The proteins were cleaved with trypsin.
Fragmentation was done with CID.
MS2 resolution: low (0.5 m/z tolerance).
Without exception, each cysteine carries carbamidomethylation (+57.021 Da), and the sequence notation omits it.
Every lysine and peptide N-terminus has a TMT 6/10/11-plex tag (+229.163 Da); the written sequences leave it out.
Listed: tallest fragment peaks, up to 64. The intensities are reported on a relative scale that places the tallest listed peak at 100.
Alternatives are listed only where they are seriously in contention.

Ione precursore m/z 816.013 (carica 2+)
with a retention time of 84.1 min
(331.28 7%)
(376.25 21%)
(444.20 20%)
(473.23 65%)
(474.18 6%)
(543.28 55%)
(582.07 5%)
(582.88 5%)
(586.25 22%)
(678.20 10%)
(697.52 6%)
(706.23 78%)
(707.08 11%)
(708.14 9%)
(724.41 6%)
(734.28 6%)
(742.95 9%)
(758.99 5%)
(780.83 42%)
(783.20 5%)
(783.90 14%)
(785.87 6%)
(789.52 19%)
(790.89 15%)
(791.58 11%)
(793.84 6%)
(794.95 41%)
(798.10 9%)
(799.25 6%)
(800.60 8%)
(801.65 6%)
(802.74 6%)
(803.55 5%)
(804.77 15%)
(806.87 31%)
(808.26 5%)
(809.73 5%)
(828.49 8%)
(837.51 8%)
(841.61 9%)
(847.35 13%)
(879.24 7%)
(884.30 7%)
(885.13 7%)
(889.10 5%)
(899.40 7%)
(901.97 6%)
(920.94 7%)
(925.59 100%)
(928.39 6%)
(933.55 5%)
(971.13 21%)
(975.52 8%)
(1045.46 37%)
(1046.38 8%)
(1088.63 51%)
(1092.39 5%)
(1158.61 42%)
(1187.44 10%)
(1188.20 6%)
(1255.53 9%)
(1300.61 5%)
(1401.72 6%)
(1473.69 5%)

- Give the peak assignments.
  {"y1": 376.25, "y2": 473.23, "y3": 586.25, "y5": 828.49, "y6": 925.59, "y7": 1088.63, "y8": 1187.44, "y9": 1300.61, "b1": 331.28, "b2": 444.20, "b3": 543.28, "b4": 706.23, "b7": 1045.46, "b8": 1158.61, "b9": 1255.53, "a4": 678.20, "precursor-H2O++": 806.87, "y2 isotope": 474.18, "b4 isotope": 707.08, "b7 isotope": 1046.38}

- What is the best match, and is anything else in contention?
  TLVYPLELPK (secure, 99%)

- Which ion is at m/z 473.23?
  The ion y2 accounts for m/z 473.23: the last 2 residues (PK), charge 1+.

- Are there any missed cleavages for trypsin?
  None were missed.

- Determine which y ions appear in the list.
  y1, y2, y3, y5, y6, y7, y8 and y9.